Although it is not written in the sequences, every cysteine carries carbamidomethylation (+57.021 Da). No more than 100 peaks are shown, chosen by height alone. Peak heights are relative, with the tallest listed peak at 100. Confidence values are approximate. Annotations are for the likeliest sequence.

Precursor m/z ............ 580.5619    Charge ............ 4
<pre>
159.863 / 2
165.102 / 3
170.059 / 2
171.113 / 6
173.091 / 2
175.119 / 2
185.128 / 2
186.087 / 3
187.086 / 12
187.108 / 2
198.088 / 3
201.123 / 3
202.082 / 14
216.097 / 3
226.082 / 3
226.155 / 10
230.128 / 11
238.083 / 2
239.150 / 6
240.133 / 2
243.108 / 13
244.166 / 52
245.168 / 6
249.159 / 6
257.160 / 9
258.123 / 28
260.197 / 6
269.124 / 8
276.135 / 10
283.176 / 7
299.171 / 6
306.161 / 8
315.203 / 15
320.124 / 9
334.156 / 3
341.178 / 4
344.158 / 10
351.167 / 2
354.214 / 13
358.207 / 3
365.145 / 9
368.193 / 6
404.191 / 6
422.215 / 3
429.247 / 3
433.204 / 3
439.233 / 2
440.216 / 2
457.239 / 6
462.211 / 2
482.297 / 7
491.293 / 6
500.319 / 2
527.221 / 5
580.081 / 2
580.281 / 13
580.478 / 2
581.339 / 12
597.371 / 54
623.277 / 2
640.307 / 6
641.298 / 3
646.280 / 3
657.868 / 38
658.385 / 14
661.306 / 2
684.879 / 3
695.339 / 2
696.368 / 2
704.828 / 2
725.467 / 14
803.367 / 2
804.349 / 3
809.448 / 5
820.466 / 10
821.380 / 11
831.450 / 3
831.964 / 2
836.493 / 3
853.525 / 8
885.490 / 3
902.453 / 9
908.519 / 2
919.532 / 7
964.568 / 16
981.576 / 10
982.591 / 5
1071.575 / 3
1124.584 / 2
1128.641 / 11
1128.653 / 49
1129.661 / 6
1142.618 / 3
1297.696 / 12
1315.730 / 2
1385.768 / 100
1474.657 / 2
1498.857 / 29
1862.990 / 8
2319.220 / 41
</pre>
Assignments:
244.17 y2 +PK
315.20 y3 +A
500.32 y5 +GK
597.37 y6 +P
725.47 y7 +K
853.53 y8 +Q
981.58 y9 +Q
491.29 y9^2
1128.65 y10 +F
657.87 y11^2 +W
1385.77 y12 +A
1498.86 y13 +L
1862.99 y16 +SNY
1124.58 y20^2
344.16 b4
457.24 b5 +I
821.38 b8 +SNY
226.16 y2-H2O
836.49 y8-NH3
964.57 y9-NH3
1297.70 y11-NH3
684.88 y12-NH3^2
269.12 b3-H2O
439.23 b5-H2O
440.22 b5-NH3
640.31 b7-H2O
803.37 b8-H2O
804.35 b8-NH3
429.25 a5
2319.22 precursor
171.11 internal GI
185.13 internal LA
186.09 internal QG
198.09 internal SQ-H2O
201.12 internal IS
202.08 internal SN
216.10 internal SQ
230.13 internal AW-CO
257.16 internal QK
258.12 internal AW
276.14 internal FQ
283.18 internal KPG
299.17 internal QGI
306.16 internal WF-CO
334.16 internal WF
354.21 internal QKP
365.15 internal SNY
404.19 internal FQQ
462.21 internal WFQ
245.17 y2 M+1
1129.66 y10 M+1
Top hit: ASQGISNYLAWFQQKPGKAPK
Probability: 99%
PTMs: none
Precursor error: +0.6 ppm
Backbone bonds with an ion: 14 of 20
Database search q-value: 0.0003
Source protein: Immunoglobulin kappa variable 1-16 (IGKV1-16, P04430)
Location: 47-67
Protein's organism: Homo sapiens
Precursor neutral mass: 2318.218 Da
Order not shown by the fragments: S2-G4, S6-Y8, G17-K18, P20-K21

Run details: The sample material stems from Homo sapiens. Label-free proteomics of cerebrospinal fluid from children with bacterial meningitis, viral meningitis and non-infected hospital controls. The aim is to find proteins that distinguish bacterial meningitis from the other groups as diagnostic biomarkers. Sample conditions: material: cerebrospinal fluid. Digestion of the proteins employed trypsin. Acquired on Q Exactive. The software merged each recognised isotope cluster into one peak at charge 1.